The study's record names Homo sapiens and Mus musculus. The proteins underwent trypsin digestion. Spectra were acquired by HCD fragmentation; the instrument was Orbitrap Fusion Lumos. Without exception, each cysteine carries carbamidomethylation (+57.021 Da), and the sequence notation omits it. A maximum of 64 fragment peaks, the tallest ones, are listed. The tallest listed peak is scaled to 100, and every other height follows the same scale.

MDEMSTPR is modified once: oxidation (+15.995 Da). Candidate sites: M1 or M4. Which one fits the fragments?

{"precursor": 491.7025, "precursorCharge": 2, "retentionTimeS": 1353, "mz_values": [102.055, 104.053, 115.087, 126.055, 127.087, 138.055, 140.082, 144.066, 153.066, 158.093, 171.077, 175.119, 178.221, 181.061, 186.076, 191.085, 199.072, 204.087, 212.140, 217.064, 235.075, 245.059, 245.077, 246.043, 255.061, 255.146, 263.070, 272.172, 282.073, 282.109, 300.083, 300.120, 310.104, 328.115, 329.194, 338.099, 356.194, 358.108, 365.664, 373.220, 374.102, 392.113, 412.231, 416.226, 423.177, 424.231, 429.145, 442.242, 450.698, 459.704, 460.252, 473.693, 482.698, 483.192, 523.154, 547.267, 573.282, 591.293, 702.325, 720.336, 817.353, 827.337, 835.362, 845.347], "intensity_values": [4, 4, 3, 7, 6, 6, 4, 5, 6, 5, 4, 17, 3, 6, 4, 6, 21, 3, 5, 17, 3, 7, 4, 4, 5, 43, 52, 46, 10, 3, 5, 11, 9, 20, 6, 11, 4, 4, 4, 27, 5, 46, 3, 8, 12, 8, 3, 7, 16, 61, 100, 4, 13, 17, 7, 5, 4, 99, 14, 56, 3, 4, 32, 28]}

The modification must be on M1, not on M4, to fit b2 at 263.070, y5 at 591.293 and y6 at 720.336. Site: M1. Peptide: M[Oxidation]DEMSTPR.

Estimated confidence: confident
Annotated peaks: 102.055 (immonium E), 104.053 (immonium M), 158.093 (y1-NH3), 175.119 (y1), 199.072 (b2-CH4SO), 235.075 (a2), 245.059 (b2-H2O), 245.077 (internal DE), 255.146 (y2-NH3), 263.070 (b2), 272.172 (y2), 328.115 (b3-CH4SO), 356.194 (y3-NH3), 373.220 (y3), 374.102 (b3-H2O), 392.113 (b3), 442.242 (y4-H2O), 459.704 (parent-CH4SO++), 460.252 (y4), 482.698 (parent-H2O++), 483.192 (parent-NH3++), 523.154 (b4), 573.282 (y5-H2O), 591.293 (y5), 702.325 (y6-H2O), 720.336 (y6), 817.353 (y7-H2O), 835.362 (y7)